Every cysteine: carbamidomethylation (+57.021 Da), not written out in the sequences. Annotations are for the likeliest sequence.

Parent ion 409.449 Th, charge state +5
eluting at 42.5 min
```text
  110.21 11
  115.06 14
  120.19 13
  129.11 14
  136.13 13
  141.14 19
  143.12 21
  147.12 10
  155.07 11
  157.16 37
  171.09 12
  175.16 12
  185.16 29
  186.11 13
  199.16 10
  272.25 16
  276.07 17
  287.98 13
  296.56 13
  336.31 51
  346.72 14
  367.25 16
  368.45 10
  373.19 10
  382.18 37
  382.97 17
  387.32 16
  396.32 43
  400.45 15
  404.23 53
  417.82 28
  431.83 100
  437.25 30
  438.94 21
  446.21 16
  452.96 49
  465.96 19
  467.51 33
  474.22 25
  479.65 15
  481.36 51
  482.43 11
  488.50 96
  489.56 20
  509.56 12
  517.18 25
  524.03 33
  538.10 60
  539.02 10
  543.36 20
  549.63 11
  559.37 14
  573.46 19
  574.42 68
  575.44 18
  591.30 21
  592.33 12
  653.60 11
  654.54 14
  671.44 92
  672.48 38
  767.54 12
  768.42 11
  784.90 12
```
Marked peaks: {"147.12": "y1 +K", "404.23": "y3 +TR", "517.18": "y4 +I", "574.42": "y5 +G", "671.44": "y6 +P", "336.31": "y6++", "115.06": "b2 +GG", "129.11": "y1-H2O", "481.36": "b6-H2O", "110.21": "imm H", "482.43": "b6-H2O isotope", "575.44": "y5 isotope", "672.48": "y6 isotope"}
First choice: GGALVTRPLSHAVLPGITRK (very high)
Mods: none | Formula: C91H159N29O24 | Calculated mass: 2042.2113 Da | Backbone bonds with an ion: 6 of 19 | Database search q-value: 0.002 | Observed mass: 2042.209 Da | Residues the ladder does not order: A3-L14, T18-R19

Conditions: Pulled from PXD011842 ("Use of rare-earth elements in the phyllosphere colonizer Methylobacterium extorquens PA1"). In terms of species, the sample is from Methylorubrum extorquens PA1. Experimental condition: strain: PA1; material: bacterial cells. Digestion: trypsin. Instrument used: Orbitrap Fusion. Fragmentation used: HCD. Fragments were measured at unit resolution, so match them within 0.5 m/z.